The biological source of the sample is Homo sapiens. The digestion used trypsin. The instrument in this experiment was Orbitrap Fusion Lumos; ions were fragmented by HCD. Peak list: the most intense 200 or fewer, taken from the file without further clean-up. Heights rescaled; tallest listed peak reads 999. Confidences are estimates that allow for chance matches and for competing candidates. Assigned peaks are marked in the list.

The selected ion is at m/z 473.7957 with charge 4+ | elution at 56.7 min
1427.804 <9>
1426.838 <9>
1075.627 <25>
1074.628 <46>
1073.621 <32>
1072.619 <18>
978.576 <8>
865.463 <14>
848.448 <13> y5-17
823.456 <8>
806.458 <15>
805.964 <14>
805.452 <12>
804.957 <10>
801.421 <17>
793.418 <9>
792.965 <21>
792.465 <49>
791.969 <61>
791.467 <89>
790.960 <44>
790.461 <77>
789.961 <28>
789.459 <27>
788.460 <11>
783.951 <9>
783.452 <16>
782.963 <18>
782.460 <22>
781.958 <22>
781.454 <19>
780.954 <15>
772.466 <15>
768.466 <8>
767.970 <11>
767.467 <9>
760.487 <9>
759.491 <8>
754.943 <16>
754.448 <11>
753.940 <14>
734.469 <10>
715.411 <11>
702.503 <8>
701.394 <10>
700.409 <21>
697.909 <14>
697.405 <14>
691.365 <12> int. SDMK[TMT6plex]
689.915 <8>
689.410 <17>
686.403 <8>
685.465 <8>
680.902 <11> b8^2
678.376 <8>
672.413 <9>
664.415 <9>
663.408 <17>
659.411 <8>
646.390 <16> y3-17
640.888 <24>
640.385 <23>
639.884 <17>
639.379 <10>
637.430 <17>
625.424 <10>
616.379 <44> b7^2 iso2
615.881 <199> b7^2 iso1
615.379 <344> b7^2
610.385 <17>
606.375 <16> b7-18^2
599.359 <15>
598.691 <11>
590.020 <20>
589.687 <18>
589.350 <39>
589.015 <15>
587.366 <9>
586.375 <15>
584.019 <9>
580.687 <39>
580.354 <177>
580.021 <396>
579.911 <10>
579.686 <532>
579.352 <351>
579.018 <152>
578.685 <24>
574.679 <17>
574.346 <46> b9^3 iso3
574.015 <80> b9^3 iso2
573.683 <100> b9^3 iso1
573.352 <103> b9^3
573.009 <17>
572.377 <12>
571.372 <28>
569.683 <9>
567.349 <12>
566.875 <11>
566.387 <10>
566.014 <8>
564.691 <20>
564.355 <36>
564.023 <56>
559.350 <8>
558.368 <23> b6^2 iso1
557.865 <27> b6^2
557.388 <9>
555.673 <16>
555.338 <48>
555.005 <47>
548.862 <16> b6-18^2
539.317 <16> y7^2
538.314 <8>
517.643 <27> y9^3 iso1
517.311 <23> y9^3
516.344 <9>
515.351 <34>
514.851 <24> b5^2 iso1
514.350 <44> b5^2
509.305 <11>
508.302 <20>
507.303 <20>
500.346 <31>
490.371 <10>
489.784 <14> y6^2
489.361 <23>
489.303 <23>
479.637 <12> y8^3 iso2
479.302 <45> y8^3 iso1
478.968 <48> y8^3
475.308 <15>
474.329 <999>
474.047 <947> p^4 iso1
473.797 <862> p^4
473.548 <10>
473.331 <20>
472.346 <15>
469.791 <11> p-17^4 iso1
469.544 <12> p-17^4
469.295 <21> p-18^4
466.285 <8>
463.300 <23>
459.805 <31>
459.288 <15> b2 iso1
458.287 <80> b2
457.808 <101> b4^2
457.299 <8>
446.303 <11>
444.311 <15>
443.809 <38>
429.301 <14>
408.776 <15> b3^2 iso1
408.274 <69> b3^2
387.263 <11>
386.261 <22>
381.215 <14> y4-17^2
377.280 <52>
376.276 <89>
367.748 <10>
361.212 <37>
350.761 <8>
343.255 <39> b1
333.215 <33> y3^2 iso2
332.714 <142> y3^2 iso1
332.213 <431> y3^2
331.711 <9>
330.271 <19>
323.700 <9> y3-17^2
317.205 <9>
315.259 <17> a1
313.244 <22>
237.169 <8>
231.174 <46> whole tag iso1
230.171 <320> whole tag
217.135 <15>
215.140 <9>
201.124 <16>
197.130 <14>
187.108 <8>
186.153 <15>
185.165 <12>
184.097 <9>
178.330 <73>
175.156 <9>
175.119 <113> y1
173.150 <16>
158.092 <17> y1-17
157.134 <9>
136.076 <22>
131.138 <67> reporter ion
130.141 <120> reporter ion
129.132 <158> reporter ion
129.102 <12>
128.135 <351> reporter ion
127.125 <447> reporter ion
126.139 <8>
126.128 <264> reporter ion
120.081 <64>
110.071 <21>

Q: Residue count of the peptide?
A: Number of residues: 10.

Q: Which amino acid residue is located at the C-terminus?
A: R (arginine).

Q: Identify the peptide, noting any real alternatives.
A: [TMT6plex]-LDK[TMT6plex]VLSDMK[TMT6plex]R
How sure: confident, 99%

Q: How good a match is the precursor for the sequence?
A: The calculated m/z comes out at 473.7956, for an error of +0.2 ppm.

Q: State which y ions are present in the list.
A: y1, y3, y6, y7, y8 and y9.

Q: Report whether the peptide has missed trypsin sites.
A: Missed after K3 and K9; count 2.

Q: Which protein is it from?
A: PAXIP1-associated glutamate-rich protein 1 (PAGR1, Q9BTK6), residues 201 to 210.